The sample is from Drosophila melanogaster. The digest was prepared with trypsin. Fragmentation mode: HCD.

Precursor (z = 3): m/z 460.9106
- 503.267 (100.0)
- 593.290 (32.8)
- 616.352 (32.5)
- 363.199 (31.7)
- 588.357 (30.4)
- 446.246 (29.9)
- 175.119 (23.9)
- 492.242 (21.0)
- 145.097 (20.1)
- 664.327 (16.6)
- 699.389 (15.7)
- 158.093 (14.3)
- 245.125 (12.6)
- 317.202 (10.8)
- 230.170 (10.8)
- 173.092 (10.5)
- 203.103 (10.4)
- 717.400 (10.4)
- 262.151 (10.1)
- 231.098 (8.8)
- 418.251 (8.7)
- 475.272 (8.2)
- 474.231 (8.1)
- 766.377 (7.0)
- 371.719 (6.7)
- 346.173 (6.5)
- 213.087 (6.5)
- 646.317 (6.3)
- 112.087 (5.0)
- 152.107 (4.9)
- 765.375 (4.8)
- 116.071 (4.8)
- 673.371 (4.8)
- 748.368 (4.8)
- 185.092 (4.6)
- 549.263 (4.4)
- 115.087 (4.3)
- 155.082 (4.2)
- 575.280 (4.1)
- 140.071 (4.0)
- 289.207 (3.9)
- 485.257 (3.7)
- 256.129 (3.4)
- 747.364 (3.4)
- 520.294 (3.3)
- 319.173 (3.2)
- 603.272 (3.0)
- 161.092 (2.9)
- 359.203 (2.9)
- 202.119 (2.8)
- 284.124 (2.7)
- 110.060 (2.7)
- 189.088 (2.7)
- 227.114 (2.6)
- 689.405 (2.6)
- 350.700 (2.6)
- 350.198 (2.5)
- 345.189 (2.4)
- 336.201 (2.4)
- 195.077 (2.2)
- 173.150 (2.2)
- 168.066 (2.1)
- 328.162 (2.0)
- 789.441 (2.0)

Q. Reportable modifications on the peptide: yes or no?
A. Yes, the peptide has a TMT 6/10/11-plex tag on the N-terminus.

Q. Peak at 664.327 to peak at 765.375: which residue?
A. The gap equals 101.048 and corresponds to threonine (T), which has a residue mass of 101.048.

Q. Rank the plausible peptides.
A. [+229.1629]-SEGLTATETSR
Reliability: 0.99
Also possible: none

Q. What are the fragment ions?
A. imm. R-NH3 (112.087); TA-CO internal (145.097); TA-H2O internal (155.082); y1-NH3 (158.093); TS-CO internal (161.092); TA internal (173.092); y1 (175.119); TS internal (189.088); TE-CO internal (203.103); TE-H2O internal (213.087); whole tag (230.170); TE internal (231.098); y2-NH3 (245.125); y2 (262.151); a1 (289.207); b1 (317.202); y3-H2O (345.189); y3-NH3 (346.173); y3 (363.199); a2 (418.251); b2 (446.246); y4-H2O (474.231); a3 (475.272); b3-H2O (485.257); y4 (492.242); b3 (503.267); y5-H2O (575.280); a4 (588.357); y5 (593.290); b4 (616.352); y6-H2O (646.317); y6 (664.327); a5 (689.405); b5-H2O (699.389); b5 (717.400); y7-H2O (747.364); y7 (765.375)

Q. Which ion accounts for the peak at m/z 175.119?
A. The ion observed at m/z 175.119 is y1. It represents the last residue (R), charge 1+.

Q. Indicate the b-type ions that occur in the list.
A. b1, b2, b3, b4 and b5.

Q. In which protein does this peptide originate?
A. Alpha-aminoadipic semialdehyde synthase, mitochondrial (BEST:CK02318, Q6NP53), residues 951 to 961; it is shared, with other genes numbering 1.

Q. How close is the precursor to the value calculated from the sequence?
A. Taking 460.9105 as the calculated m/z, the error equals +0.3 ppm.